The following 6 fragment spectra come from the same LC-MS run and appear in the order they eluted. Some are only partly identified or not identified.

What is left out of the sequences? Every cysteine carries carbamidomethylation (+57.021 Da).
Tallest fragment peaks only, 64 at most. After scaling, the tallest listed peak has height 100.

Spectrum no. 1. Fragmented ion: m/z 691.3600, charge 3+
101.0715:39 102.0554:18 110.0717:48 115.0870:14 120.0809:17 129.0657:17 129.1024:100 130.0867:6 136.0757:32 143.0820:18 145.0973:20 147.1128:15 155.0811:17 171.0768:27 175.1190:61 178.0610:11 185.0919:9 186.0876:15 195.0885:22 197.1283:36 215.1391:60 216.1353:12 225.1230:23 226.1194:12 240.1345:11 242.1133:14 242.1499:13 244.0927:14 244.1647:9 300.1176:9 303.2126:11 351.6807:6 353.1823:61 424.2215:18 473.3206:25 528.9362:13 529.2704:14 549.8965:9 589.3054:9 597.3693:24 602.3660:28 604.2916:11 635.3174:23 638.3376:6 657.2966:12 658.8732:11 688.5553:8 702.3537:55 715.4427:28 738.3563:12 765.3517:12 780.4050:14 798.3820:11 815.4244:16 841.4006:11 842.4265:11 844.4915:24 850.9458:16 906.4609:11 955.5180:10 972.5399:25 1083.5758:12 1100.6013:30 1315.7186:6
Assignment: ELQAANESKQQELEAVRK picked at isotope +1, probability 80%; or ELQAAN(+0.98)ESKQQELEAVRK, probability 5%
Annotated peaks under the best match:
101.0715 39 imm. Q
102.0554 18 a_1
110.0717 48 unknown
115.0870 14 unknown
120.0809 17 unknown
129.0657 17 unknown
129.1024 100 y_1-H2O
130.0867 6 y_1-NH3
136.0757 32 unknown
143.0820 18 unknown
145.0973 20 unknown
147.1128 15 y_1
155.0811 17 unknown
171.0768 27 unknown
175.1190 61 unknown
178.0610 11 unknown
185.0919 9 unknown
186.0876 15 unknown
195.0885 22 unknown
197.1283 36 unknown
215.1391 60 a_2
216.1353 12 unknown
225.1230 23 b_2-H2O
226.1194 12 unknown
240.1345 11 unknown
242.1133 14 unknown
242.1499 13 unknown
244.0927 14 unknown
244.1647 9 unknown
300.1176 9 unknown
303.2126 11 y_2
351.6807 6 unknown
353.1823 61 b_3-H2O
424.2215 18 b_4-H2O
473.3206 25 y_4
528.9362 13 unknown
529.2704 14 unknown
549.8965 9 unknown
589.3054 9 unknown
597.3693 24 unknown
602.3660 28 y_5
604.2916 11 unknown
635.3174 23 unknown
638.3376 6 unknown
657.2966 12 unknown
658.8732 11 unknown
688.5553 8 unknown
702.3537 55 unknown
715.4427 28 y_6
738.3563 12 b_7-H2O
765.3517 12 unknown
780.4050 14 unknown
798.3820 11 unknown
815.4244 16 y_14^2+
841.4006 11 unknown
842.4265 11 y_15-NH3^2+
844.4915 24 y_7
850.9458 16 y_15^2+
906.4609 11 y_16-NH3^2+
955.5180 10 y_8-NH3
972.5399 25 y_8
1083.5758 12 y_9-NH3
1100.6013 30 y_9
1315.7186 6 y_11

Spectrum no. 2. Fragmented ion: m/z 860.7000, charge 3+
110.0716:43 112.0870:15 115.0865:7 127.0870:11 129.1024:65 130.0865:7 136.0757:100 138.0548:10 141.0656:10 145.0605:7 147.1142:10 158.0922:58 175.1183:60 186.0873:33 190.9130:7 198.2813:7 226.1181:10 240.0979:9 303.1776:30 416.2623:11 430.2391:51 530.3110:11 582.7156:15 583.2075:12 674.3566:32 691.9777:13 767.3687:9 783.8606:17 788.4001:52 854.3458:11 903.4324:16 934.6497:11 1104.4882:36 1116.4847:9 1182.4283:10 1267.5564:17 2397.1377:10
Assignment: NASEDN(+0.98)HSENTLYSNDNGSNLQR, probability 45%; or NASEDNHSEN(+0.98)TLYSNDNGSNLQR, probability 45%
Annotated peaks under the best match:
110.0716 43 imm. H
112.0870 15 imm. R-NH3
115.0865 7 unknown
127.0870 11 unknown
129.1024 65 unknown
130.0865 7 unknown
136.0757 100 imm. Y
138.0548 10 unknown
141.0656 10 unknown
145.0605 7 int. GS
147.1142 10 unknown
158.0922 58 a_2
175.1183 60 y_1
186.0873 33 b_2
190.9130 7 unknown
198.2813 7 unknown
226.1181 10 unknown
240.0979 9 unknown
303.1776 30 y_2
416.2623 11 y_3
430.2391 51 unknown
530.3110 11 y_4
582.7156 15 unknown
583.2075 12 unknown
674.3566 32 y_6
691.9777 13 unknown
767.3687 9 unknown
783.8606 17 unknown
788.4001 52 y_7
854.3458 11 unknown
903.4324 16 y_8
934.6497 11 unknown
1104.4882 36 y_10
1116.4847 9 unknown
1182.4283 10 b_11-H2O
1267.5564 17 y_11
2397.1377 10 unknown

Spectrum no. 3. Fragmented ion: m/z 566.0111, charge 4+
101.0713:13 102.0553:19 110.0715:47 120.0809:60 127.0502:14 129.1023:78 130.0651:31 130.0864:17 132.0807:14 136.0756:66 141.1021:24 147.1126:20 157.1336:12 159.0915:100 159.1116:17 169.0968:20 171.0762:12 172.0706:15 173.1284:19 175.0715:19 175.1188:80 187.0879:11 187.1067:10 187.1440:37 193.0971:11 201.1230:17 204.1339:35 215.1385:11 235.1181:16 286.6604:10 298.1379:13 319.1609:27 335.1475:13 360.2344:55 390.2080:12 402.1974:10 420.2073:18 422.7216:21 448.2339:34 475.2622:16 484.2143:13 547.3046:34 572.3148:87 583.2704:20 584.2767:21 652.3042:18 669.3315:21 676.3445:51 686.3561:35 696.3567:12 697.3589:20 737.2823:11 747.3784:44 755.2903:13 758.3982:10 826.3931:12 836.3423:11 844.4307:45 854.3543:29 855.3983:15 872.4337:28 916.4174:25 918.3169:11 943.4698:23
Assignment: M(+15.99)SQSHEDSLTSVAWNPDGKR, probability 90%
Annotated peaks:
101.0713 13 imm. Q
102.0553 19 imm. E
110.0715 47 imm. H
120.0809 60 unknown
127.0502 14 unknown
129.1023 78 unknown
130.0651 31 unknown
130.0864 17 unknown
132.0807 14 unknown
136.0756 66 unknown
141.1021 24 unknown
147.1126 20 unknown
157.1336 12 unknown
159.0915 100 y_4^3+
159.1116 17 unknown
169.0968 20 unknown
171.0762 12 b_2-CH4SO
172.0706 15 unknown
173.1284 19 unknown
175.0715 19 unknown
175.1188 80 y_1
187.0879 11 unknown
187.1067 10 unknown
187.1440 37 unknown
193.0971 11 unknown
201.1230 17 unknown
204.1339 35 unknown
215.1385 11 unknown
235.1181 16 unknown
286.6604 10 y_5^2+
298.1379 13 unknown
319.1609 27 unknown
335.1475 13 unknown
360.2344 55 y_3
390.2080 12 unknown
402.1974 10 unknown
420.2073 18 unknown
422.7216 21 unknown
448.2339 34 unknown
475.2622 16 y_4
484.2143 13 unknown
547.3046 34 unknown
572.3148 87 y_5
583.2704 20 unknown
584.2767 21 unknown
652.3042 18 unknown
669.3315 21 y_6-NH3
676.3445 51 unknown
686.3561 35 y_6
696.3567 12 unknown
697.3589 20 unknown
737.2823 11 unknown
747.3784 44 unknown
755.2903 13 unknown
758.3982 10 unknown
826.3931 12 unknown
836.3423 11 unknown
844.4307 45 unknown
854.3543 29 unknown
855.3983 15 y_7-NH3
872.4337 28 y_7
916.4174 25 unknown
918.3169 11 b_8
943.4698 23 y_8

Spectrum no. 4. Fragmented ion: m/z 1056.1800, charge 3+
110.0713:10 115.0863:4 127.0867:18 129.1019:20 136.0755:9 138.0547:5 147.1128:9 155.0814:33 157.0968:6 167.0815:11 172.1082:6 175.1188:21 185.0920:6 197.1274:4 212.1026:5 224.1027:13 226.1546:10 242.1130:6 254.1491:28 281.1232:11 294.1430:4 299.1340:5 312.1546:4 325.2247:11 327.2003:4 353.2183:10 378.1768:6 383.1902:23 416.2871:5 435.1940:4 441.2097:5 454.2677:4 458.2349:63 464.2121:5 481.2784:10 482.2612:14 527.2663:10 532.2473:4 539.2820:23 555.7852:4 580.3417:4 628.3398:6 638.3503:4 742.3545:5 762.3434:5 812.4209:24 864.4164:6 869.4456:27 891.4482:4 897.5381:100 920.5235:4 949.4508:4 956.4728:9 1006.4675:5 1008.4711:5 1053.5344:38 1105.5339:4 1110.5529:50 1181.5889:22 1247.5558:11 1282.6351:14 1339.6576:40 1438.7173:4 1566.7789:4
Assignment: GPSGPPGPDGNKGEPGVVGAVGTAGPSGPSGLPGER picked at isotope +1, probability 85%
Annotated peaks:
110.0713 10 unknown
115.0863 4 unknown
127.0867 18 a_2
129.1019 20 int. GV-CO
136.0755 9 unknown
138.0547 5 unknown
147.1128 9 unknown
155.0814 33 b_2
157.0968 6 int. GV
167.0815 11 int. PS-H2O
172.1082 6 unknown
175.1188 21 y_1
185.0920 6 int. PS
197.1274 4 unknown
212.1026 5 unknown
224.1027 13 b_3-H2O
226.1546 10 unknown
242.1130 6 b_3
254.1491 28 int. PGV
281.1232 11 b_4-H2O
294.1430 4 unknown
299.1340 5 b_4
312.1546 4 unknown
325.2247 11 unknown
327.2003 4 int. VVGA
353.2183 10 int. PGVV
378.1768 6 b_5-H2O
383.1902 23 int. EPGV
416.2871 5 unknown
435.1940 4 unknown
441.2097 5 y_4-NH3
454.2677 4 unknown
458.2349 63 y_4
464.2121 5 int. PPGPD
481.2784 10 int. PGVVGA
482.2612 14 unknown
527.2663 10 y_11^2+
532.2473 4 b_7-H2O
539.2820 23 unknown
555.7852 4 y_12^2+
580.3417 4 unknown
628.3398 6 y_6
638.3503 4 unknown
742.3545 5 unknown
762.3434 5 b_9
812.4209 24 y_8
864.4164 6 b_20^2+
869.4456 27 y_9
891.4482 4 unknown
897.5381 100 unknown
920.5235 4 unknown
949.4508 4 unknown
956.4728 9 y_10
1006.4675 5 unknown
1008.4711 5 unknown
1053.5344 38 y_11
1105.5339 4 b_26^2+
1110.5529 50 y_12
1181.5889 22 y_13
1247.5558 11 b_14
1282.6351 14 y_14
1339.6576 40 y_15
1438.7173 4 y_16
1566.7789 4 y_18

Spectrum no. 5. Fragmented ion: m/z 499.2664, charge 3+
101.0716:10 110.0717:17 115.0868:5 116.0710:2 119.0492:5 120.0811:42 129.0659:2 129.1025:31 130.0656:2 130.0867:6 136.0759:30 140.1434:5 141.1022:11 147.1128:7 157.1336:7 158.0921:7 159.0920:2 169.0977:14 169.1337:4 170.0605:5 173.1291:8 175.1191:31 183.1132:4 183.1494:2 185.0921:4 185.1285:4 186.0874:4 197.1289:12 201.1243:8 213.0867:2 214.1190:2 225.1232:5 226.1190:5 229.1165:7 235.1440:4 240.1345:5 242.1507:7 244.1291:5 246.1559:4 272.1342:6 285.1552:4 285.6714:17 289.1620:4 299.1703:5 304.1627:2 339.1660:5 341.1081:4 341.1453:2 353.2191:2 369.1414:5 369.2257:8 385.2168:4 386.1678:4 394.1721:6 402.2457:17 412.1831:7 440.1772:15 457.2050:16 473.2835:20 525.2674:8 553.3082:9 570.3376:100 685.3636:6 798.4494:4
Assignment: N(+0.98)GVNALQLDPALNR, probability 90%; or NGVN(+0.98)ALQLDPALNR, probability 5%
Annotated peaks under the best match:
101.0716 10 imm. Q
110.0717 17 unknown
115.0868 5 unknown
116.0710 2 unknown
119.0492 5 unknown
120.0811 42 unknown
129.0659 2 unknown
129.1025 31 unknown
130.0656 2 unknown
130.0867 6 unknown
136.0759 30 unknown
140.1434 5 unknown
141.1022 11 int. PA-CO
147.1128 7 unknown
157.1336 7 int. AL-CO
158.0921 7 y_1-NH3
159.0920 2 unknown
169.0977 14 int. PA
169.1337 4 unknown
170.0605 5 unknown
173.1291 8 unknown
175.1191 31 y_1
183.1132 4 unknown
183.1494 2 unknown
185.0921 4 int. DP-CO
185.1285 4 int. AL
186.0874 4 int. NA
197.1289 12 unknown
201.1243 8 int. LD-CO
213.0867 2 int. DP
214.1190 2 int. VN
225.1232 5 unknown
226.1190 5 unknown
229.1165 7 int. LD
235.1440 4 unknown
240.1345 5 unknown
242.1507 7 int. LQ
244.1291 5 a_3
246.1559 4 unknown
272.1342 6 y_2-NH3
285.1552 4 int. VNA
285.6714 17 y_5^2+
289.1620 4 y_2
299.1703 5 int. NAL
304.1627 2 unknown
339.1660 5 unknown
341.1081 4 unknown
341.1453 2 unknown
353.2191 2 unknown
369.1414 5 b_4-NH3
369.2257 8 unknown
385.2168 4 y_3-NH3
386.1678 4 b_4
394.1721 6 unknown
402.2457 17 y_3
412.1831 7 unknown
440.1772 15 b_5-NH3
457.2050 16 b_5
473.2835 20 y_4
525.2674 8 unknown
553.3082 9 y_5-NH3
570.3376 100 y_5
685.3636 6 y_6
798.4494 4 y_7

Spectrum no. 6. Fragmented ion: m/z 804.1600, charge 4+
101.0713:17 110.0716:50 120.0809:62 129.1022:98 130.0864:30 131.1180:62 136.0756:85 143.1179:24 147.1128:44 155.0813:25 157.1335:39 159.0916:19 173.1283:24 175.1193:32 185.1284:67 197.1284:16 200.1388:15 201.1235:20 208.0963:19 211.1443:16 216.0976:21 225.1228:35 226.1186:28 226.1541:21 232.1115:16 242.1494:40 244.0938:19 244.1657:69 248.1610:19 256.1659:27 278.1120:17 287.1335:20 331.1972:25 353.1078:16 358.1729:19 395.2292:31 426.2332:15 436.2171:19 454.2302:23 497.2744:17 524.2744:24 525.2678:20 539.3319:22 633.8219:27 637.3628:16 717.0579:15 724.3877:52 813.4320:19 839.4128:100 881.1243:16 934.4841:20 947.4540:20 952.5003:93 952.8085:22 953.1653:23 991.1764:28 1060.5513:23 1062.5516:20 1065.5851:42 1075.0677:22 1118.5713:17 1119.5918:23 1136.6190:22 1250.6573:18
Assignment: LQDGSAYTIDWSREPLPGLTREPVAESPK picked at isotope +1, probability 90%
Annotated peaks:
101.0713 17 imm. Q
110.0716 50 unknown
120.0809 62 unknown
129.1022 98 y_1-H2O
130.0864 30 y_1-NH3
131.1180 62 unknown
136.0756 85 imm. Y
143.1179 24 unknown
147.1128 44 y_1
155.0813 25 unknown
157.1335 39 unknown
159.0916 19 imm. W
173.1283 24 unknown
175.1193 32 unknown
185.1284 67 unknown
197.1284 16 unknown
200.1388 15 unknown
201.1235 20 unknown
208.0963 19 unknown
211.1443 16 unknown
216.0976 21 int. GSA
225.1228 35 b_2-NH3
226.1186 28 unknown
226.1541 21 y_2-H2O
232.1115 16 unknown
242.1494 40 b_2
244.0938 19 unknown
244.1657 69 y_2
248.1610 19 unknown
256.1659 27 unknown
278.1120 17 unknown
287.1335 20 unknown
331.1972 25 y_3
353.1078 16 unknown
358.1729 19 unknown
395.2292 31 unknown
426.2332 15 unknown
436.2171 19 unknown
454.2302 23 unknown
497.2744 17 unknown
524.2744 24 unknown
525.2678 20 unknown
539.3319 22 unknown
633.8219 27 unknown
637.3628 16 unknown
717.0579 15 y_19^3+
724.3877 52 unknown
813.4320 19 unknown
839.4128 100 y_8-NH3
881.1243 16 y_23^3+
934.4841 20 unknown
947.4540 20 unknown
952.5003 93 unknown
952.8085 22 unknown
953.1653 23 unknown
991.1764 28 unknown
1060.5513 23 unknown
1062.5516 20 unknown
1065.5851 42 unknown
1075.0677 22 y_19^2+
1118.5713 17 unknown
1119.5918 23 unknown
1136.6190 22 unknown
1250.6573 18 unknown

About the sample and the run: Sample source (organism): Homo sapiens. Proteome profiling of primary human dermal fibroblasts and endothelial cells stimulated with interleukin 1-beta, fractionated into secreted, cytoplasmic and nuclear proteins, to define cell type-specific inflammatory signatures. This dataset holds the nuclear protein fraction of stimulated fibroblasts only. Sample conditions: material: fibroblast cells; treatment: interleukin 1-beta; extract: nuclear protein fraction; method: data-dependent LC-MS/MS, Q Exactive, label-free. Proteins were digested with trypsin. Fragmentation method: HCD.